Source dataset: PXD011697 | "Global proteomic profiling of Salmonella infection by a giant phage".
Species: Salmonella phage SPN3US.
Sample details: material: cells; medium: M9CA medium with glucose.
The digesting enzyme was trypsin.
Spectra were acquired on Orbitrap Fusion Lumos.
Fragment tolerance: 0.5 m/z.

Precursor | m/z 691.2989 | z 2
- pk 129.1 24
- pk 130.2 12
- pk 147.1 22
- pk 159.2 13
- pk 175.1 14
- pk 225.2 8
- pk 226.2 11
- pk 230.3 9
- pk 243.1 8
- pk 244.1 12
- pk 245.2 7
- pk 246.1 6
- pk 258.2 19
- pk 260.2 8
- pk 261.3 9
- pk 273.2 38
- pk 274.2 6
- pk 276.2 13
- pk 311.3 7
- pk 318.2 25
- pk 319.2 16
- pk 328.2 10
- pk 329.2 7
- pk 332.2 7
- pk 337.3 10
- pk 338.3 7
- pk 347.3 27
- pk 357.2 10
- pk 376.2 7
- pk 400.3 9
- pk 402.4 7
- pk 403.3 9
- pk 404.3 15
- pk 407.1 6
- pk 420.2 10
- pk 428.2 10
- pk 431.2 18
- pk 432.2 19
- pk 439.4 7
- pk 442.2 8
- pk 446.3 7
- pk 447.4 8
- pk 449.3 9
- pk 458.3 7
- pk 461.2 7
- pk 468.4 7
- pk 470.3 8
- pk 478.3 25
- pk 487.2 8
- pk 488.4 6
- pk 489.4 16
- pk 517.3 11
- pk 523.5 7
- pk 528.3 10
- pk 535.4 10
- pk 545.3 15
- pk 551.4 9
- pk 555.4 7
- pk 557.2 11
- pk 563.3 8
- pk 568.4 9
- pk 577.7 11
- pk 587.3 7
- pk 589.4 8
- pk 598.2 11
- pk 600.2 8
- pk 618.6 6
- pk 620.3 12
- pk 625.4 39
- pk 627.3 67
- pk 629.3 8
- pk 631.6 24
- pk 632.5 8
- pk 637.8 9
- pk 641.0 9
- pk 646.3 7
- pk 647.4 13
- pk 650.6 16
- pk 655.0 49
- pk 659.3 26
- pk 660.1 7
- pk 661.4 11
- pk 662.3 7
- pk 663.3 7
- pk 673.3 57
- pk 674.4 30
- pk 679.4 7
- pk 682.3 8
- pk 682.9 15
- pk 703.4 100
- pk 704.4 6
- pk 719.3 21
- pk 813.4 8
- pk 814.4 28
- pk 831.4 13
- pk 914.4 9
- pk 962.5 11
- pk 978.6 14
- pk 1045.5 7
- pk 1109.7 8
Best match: TGNMM[Oxidation]QPQMAEK
ID confidence: 55%
Alternative assignments: TGNM[Oxidation]MQPQMAEK 45%
Peaks accounted for (top candidate): 703.4 is y6, 273.2 is b3, 814.4 is y7-17, 347.3 is y3, 478.3 is y4, 147.1 is y1, 258.2 is y2-18, 404.3 is b4, 978.6 is y8, 159.2 is b2, 831.4 is y7, 276.2 is y2, 661.4 is b6-18, 641.0 is y11^2+, 551.4 is b5, 682.3 is precursor-18^2+, 813.4 is y7-18, 589.4 is y5-17, 1109.7 is y9, 679.4 is b6, 555.4 is y9^2+, 376.2 is a4, 704.4 is y6 M+1